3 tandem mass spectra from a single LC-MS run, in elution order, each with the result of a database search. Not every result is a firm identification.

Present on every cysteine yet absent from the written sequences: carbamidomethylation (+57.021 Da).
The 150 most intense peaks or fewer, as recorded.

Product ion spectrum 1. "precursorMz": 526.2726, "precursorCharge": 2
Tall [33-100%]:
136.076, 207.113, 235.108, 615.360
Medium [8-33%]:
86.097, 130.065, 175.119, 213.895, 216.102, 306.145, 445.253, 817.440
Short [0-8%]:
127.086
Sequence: YAAMGLAQAR, probability 0.99
Interpreted peaks: Imm-L/I = 86.097 | Imm-Y = 136.076 | y1 = 175.119 | a2 = 207.113 | b2 = 235.108 | b3 = 306.145 | y4 = 445.253 | y6 = 615.360 | y8 = 817.440

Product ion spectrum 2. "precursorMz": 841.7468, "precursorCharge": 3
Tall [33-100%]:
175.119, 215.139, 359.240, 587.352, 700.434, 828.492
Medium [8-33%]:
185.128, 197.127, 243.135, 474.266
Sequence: IEDTDAARDSEESYLQLLDALR, probability 0.90
Interpreted peaks: y1 = 175.119 | internal-AL = 185.128 | a2 = 215.139 | b2 = 243.135 | y3 = 359.240 | y4 = 474.266 | y5 = 587.352 | y6 = 700.434 | y7 = 828.492

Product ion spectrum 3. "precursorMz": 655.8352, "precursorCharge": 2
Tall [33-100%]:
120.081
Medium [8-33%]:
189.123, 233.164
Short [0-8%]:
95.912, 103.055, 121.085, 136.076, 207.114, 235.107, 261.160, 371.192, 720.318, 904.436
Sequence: YALEQDLAAFIG, probability 0.75 or YALEQDLAAFLG, probability 0.10
Interpreted peaks, assuming the first: Imm-F = 120.081 | Imm-F 13C = 121.085 | Imm-Y = 136.076 | y2 = 189.123 | a2 = 207.114 | internal-FI-CO = 233.164 | b2 = 235.107 | internal-FI = 261.160 | internal-LEQ = 371.192 | b6 = 720.318 | b8 = 904.436

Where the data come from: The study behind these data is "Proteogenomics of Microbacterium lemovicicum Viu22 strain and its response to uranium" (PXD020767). Taxonomy: Microbacterium sp. LEw-1055. The sample: strain: Viu22. Digestion: trypsin. Which instrument? Q Exactive HF.